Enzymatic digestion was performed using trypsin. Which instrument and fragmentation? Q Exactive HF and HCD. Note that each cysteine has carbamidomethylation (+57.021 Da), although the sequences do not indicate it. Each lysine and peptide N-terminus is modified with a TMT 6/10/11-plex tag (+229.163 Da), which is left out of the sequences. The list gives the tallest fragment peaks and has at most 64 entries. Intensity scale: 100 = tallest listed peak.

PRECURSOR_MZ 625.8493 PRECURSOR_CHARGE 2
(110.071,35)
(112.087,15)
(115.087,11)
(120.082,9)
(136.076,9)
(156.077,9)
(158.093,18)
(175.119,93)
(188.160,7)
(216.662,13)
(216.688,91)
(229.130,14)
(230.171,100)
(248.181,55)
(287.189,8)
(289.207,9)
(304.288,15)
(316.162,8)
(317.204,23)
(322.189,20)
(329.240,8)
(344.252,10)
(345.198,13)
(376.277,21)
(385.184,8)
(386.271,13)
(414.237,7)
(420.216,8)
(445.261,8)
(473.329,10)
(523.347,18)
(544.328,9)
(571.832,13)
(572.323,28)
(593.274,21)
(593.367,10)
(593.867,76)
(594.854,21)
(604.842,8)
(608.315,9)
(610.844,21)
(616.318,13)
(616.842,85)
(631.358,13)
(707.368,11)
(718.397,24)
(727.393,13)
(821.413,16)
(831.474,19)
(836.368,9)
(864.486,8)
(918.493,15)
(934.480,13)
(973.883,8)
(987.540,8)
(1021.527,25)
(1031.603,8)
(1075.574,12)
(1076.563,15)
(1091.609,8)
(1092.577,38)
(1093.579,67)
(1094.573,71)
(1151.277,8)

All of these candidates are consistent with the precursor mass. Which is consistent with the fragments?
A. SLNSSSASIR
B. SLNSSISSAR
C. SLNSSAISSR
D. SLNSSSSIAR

Candidate B: SLNSSISSAR. b and y ion matches: 9 for A, 12 for B, 9 for C and 9 for D.

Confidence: almost certain
Peak labels:
175.119	y1+
420.216	y4+
707.368	y7+
821.413	y8+
934.480	y9+
317.204	b1+
544.328	b3+
631.358	b4+
718.397	b5+
831.474	b6+
918.493	b7+
1076.563	b9+
158.093	y1-NH3+
229.130	y2-NH3+
316.162	y3-NH3+
987.540	b8-H2O+
289.207	a1+
616.842	precursor-H2O++
112.087	immonium R-NH3
230.171	tag ion